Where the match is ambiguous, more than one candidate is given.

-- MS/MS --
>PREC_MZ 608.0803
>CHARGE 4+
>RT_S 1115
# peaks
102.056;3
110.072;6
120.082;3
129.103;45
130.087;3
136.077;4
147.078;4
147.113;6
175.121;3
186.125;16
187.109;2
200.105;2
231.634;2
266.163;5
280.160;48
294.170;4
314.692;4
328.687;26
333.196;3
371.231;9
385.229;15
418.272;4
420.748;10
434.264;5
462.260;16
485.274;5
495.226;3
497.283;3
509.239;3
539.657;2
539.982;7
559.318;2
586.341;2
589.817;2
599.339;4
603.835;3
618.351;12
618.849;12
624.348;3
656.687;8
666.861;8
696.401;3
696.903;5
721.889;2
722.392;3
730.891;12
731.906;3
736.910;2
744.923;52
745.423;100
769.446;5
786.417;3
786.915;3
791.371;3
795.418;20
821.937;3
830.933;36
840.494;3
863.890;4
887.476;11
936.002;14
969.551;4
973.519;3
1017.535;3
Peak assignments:
immonium E	102.056
immonium H	110.072
y1-H2O	129.103
y1-NH3	130.087
y1	147.113
b5+++	187.109
b4++	231.634
b5++	280.160
b2	294.170
b6++	328.687
b7++	385.229
y4	418.272
b8++	420.748
a4	434.264
b4	462.260
b9++	485.274
b5	559.318
y17+++	624.348
y18+++	656.687
y12++	666.861
y13-H2O++	721.889
y13-H2O++ iso1	722.392
y13++	730.891
b7	769.446
y14-H2O++	786.417
y14-H2O++ iso1	786.915
y14++	795.418
y15-H2O++	821.937
y15++	830.933
b8	840.494
y16++	887.476
y17++	936.002
Possible sequences: {"HRPAPPLAEQSTRAEQLETGLK": "90%"}
Modifications: none; Calculated monoisotopic mass: 2428.2823 Da; Explained intensity: 54%; Source protein: ATP synthase subunit beta (atpD, A0A1M6HP77)

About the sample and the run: The specimen is from Desulfofundulus sp. TPOSR. The sample: strain: TPOSR (DSM 110707); genome: GCF_011393055.1; material: cells; time: mid-exponential phase. Cleaved with trypsin. Acquired on Orbitrap Exploris 480 with HCD.